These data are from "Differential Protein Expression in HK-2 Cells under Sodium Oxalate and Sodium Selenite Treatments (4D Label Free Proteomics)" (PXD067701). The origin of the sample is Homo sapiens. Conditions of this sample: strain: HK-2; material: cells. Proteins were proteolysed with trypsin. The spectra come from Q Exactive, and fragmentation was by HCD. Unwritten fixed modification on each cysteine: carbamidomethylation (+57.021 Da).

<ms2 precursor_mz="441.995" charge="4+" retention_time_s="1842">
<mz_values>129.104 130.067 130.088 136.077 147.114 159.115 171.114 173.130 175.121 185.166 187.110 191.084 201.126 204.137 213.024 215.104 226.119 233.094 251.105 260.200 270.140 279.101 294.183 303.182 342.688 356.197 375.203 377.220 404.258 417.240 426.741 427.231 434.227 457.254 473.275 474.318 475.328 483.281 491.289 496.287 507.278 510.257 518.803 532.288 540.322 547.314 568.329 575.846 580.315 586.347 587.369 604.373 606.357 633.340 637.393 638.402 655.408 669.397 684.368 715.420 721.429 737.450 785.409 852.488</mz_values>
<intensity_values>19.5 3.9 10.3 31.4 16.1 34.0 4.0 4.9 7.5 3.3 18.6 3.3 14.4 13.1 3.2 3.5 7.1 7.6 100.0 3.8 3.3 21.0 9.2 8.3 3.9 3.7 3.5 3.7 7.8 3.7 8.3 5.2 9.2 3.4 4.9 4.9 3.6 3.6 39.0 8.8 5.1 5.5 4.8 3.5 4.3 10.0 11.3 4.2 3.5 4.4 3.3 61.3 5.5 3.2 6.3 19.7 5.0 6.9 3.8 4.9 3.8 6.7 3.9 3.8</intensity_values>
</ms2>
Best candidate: ERPLHLSFTHLVCR
Estimated probability: 60%
Matched peaks: 175.121 y1+ | 434.227 y3+ | 547.314 y4+ | 684.368 y5+ | 342.688 y5++ | 785.409 y6+ | 510.257 y8++ | 496.287 b4+ | 633.340 b5+ | 417.240 b7++ | 532.288 b9-H2O++